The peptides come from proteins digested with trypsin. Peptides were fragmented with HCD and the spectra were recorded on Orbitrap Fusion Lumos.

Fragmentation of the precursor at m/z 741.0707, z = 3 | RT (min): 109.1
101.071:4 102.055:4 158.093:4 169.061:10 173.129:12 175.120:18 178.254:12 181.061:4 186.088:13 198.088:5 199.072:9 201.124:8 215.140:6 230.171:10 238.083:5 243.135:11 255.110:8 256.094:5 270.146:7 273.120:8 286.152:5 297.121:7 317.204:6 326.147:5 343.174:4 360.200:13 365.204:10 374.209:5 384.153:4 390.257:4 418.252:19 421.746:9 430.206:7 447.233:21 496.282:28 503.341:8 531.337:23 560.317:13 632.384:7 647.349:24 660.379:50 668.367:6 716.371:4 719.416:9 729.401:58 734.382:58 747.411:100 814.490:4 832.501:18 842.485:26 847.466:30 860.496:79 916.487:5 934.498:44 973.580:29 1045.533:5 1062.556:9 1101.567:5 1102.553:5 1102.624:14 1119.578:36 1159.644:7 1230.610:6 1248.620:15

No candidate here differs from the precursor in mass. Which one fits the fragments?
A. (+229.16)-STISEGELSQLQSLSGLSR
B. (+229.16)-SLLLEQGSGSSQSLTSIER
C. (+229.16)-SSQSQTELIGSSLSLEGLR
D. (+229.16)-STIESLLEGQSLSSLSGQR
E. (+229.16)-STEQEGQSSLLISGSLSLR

It's D: (+229.16)-STIESLLEGQSLSSLSGQR.

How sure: 99%
Labelled peaks: 747.41 = b5, 860.50 = b6, 729.40 = b5-H2O, 734.38 = y7, 660.38 = b4, 934.50 = y9, 1119.58 = y11, 847.47 = y8, 973.58 = b7, 842.49 = b6-H2O, 647.35 = y6, 531.34 = b3, 447.23 = y4, 418.25 = b2, 832.50 = a6, 175.12 = y1, 1248.62 = y12, 1102.62 = b8, 186.09 = internal-GQ, 360.20 = y3, 560.32 = y5, 173.13 = internal-SL-CO, 243.14 = internal-IE, 230.17 = whole tag, 1062.56 = y10, 719.42 = a5, 503.34 = a3, 255.11 = internal-GQS-H2O, 273.12 = internal-GQS, 201.12 = internal-SL, 430.21 = y4-NH3, 1159.64 = b9, 632.38 = a4, 317.20 = b1, 1230.61 = y12-H2O, 215.14 = internal-TI, 286.15 = y2-NH3, 1045.53 = y10-NH3, 916.49 = y9-H2O, 1102.55 = y11-NH3, 1101.57 = y11-H2O, 716.37 = y7-H2O, 102.06 = imm. E, 158.09 = y1-NH3, 390.26 = a2, 343.17 = y3-NH3, 101.07 = imm. Q